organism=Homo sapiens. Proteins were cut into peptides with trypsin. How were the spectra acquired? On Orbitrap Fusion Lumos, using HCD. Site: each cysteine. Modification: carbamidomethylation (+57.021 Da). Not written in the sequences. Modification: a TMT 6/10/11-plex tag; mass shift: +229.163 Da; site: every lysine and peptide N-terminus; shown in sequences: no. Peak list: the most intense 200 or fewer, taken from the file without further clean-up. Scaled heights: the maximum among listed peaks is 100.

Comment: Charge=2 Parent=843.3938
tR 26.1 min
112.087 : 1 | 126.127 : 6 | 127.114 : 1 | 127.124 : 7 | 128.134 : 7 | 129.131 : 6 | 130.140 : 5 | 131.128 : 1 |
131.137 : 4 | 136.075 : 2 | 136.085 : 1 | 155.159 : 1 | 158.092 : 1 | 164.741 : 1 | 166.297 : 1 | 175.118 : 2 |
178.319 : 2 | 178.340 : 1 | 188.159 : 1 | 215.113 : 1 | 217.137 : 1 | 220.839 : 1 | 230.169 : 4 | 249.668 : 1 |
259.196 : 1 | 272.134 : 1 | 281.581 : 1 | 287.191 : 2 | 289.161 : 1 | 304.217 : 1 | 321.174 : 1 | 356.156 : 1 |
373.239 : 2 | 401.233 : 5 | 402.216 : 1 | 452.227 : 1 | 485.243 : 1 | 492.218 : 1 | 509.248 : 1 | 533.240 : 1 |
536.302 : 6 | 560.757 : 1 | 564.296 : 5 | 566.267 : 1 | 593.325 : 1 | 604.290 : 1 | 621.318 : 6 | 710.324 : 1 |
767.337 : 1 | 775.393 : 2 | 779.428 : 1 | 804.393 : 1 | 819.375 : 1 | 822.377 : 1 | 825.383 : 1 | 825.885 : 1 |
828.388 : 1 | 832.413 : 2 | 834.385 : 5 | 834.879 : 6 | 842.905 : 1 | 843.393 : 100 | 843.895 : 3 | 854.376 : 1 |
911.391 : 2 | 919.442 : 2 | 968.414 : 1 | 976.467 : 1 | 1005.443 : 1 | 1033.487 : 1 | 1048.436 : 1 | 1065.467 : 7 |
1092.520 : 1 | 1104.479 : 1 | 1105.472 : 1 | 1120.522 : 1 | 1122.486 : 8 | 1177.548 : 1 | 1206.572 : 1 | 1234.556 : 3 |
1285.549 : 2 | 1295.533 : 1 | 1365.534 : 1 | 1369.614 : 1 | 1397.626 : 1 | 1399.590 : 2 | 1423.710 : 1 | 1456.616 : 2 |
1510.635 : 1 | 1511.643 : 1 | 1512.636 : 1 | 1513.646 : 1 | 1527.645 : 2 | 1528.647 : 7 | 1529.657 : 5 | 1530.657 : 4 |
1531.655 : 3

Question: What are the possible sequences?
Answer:
* GNYGPGGSGGSGGYGGR	almost certain

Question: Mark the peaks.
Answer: 112.087 immonium R-NH3, 126.127 reporter, 127.124 reporter, 128.134 reporter, 129.131 reporter, 130.140 reporter, 131.137 reporter, 136.075 immonium Y, 158.092 y1-NH3, 175.118 y1, 215.113 y2-NH3, 230.169 cleaved tag, 259.196 a1, 272.134 y3-NH3, 287.191 b1, 289.161 y3, 356.156 int. PGGSG, 373.239 a2, 401.233 b2, 452.227 y4, 492.218 y5-NH3, 509.248 y5, 533.240 y13^2, 536.302 a3, 564.296 b3, 566.267 y6, 593.325 a4, 604.290 b4-NH3, 621.318 b4, 710.324 y8, 767.337 y9, 775.393 b6, 832.413 b7, 834.385 precursor-H2O^2, 834.879 precursor-H2O^2 M+1, 843.393 precursor^2, 843.895 precursor^2 M+1, 854.376 y10, 911.391 y11, 919.442 b8, 968.414 y12, 976.467 b9, 1033.487 b10, 1048.436 y13-NH3, 1065.467 y13, 1092.520 a11, 1104.479 y14-H2O, 1120.522 b11, 1122.486 y14, 1177.548 b12, 1206.572 a13, 1234.556 b13, 1285.549 y15, 1397.626 b14, 1399.590 y16